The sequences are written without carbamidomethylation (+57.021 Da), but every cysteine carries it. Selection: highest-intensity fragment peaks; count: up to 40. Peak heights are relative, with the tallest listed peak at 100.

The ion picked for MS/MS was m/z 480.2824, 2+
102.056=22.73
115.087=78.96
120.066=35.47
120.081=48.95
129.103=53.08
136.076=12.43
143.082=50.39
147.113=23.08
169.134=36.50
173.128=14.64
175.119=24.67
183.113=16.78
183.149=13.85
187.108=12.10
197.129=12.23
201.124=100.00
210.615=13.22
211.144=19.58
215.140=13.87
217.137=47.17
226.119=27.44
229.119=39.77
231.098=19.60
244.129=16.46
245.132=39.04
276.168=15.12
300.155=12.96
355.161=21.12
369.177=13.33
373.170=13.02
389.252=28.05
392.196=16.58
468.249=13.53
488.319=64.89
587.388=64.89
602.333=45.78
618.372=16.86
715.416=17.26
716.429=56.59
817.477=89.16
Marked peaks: 175.119 [y1], 276.168 [y2], 389.252 [y3], 488.319 [y4], 587.388 [y5], 716.429 [y6], 817.477 [y7], 143.082 [b1], 244.129 [b2], 373.170 [b3], 226.119 [b2-H2O], 355.161 [b3-H2O], 115.087 [a1], 197.129 [IT-H2O internal], 201.124 [EV-CO internal], 215.140 [IT internal], 229.119 [EV internal], 231.098 [TE internal], 102.056 [Imm-E]
Suggested sequence: (carb)-VTEVVITR, probability 0.90
Mods: carbamylation on the N-terminus | Elemental formula: C41H74N12O14 | Bonds covered: 7 of 7 | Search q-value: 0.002 | Source protein: Band 4.1-like protein 1 (LOC116288924, A0A6P8HGD4) | Position in protein: 925-932 | Neutral mass: 958.550 Da | Order not fixed by the main ion series: none

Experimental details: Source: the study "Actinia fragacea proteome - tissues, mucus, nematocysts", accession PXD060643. The sample is from Actinia fragacea. Recorded for this sample: extract: SDT buffer protein extract, trypsin digest. Cleavage enzyme: trypsin. Mass spectrometer Q Exactive HF, fragmentation HCD.